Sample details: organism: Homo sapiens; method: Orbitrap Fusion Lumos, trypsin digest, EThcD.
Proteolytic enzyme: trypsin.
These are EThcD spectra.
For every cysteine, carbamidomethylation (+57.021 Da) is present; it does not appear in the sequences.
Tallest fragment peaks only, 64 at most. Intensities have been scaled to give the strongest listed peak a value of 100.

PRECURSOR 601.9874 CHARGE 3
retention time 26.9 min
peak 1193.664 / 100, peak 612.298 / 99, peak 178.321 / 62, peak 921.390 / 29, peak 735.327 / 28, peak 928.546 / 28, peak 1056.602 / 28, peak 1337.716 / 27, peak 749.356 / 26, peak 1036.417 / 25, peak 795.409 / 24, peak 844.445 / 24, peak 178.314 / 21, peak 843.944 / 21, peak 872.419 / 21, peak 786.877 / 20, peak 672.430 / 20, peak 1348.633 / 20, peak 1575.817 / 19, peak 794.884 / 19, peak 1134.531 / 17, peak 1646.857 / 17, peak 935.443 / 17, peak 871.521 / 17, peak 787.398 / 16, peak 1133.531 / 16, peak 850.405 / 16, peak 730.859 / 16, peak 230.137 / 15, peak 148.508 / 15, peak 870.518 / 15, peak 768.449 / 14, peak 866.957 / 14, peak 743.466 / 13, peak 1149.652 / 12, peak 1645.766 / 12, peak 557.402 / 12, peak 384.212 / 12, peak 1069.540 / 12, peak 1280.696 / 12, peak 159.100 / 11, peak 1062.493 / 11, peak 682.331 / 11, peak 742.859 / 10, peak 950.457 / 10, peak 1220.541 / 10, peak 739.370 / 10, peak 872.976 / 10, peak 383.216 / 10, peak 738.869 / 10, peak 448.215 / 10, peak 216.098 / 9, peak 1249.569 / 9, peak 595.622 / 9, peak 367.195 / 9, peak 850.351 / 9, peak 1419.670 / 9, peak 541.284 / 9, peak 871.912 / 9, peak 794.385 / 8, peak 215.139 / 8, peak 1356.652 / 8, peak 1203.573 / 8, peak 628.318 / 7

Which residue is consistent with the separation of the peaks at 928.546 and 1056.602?
Spacing 128.056 -> glutamine (Q), residue mass 128.059.

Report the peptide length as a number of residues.
It contains 17 residues.

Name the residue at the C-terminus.
Arginine (R)

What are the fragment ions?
{"y(3) +HAR": 383.216, "y(5) +GT": 541.284, "y(6) +S": 628.318, "y(9) +GQH": 950.457, "y(13) 2+": 682.331, "y(14) 2+ +L": 738.869, "y(15) 2+ +I": 795.409, "z(1) +R": 159.100, "z(2) +A": 230.137, "z(3) +H": 367.195, "z(6) +SGT": 612.298, "z(7) +H": 749.356, "z(10) +QGQ": 1062.493, "z(11) +A": 1133.531, "z(14) 2+ +LVD": 730.859, "z(15) 2+ +I": 787.398, "z(16) 2+ +I": 843.944, "b(2) +TI": 215.139, "c(5)": 557.402, "c(6) +D": 672.430, "c(7) +A": 743.466, "c(8) +Q": 871.521, "c(9) +G": 928.546, "c(10) +Q": 1056.602, "c(11) +H": 1193.664, "c(12) +S": 1280.696, "c(13) +G": 1337.716, "c(15) +TH": 1575.817, "c(16) +A": 1646.857, "z(9)+H": 935.443, "z(12)+H": 1249.569, "z(13)+H": 1348.633, "c(8)-H": 870.518, "y(14) 2+ isotope": 739.370, "z(16) 2+ isotope": 844.445, "z(11) isotope": 1134.531}

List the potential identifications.
TIILVDAQGQHSGTHAR
Confidence: almost certain, 99%

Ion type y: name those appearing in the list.
y3, y5, y6, y9, y13, y14 and y15.

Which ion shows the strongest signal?
At m/z 1193.664 the ion is c(11), which denotes the first 11 residues (TIILVDAQGQH), charge 1+.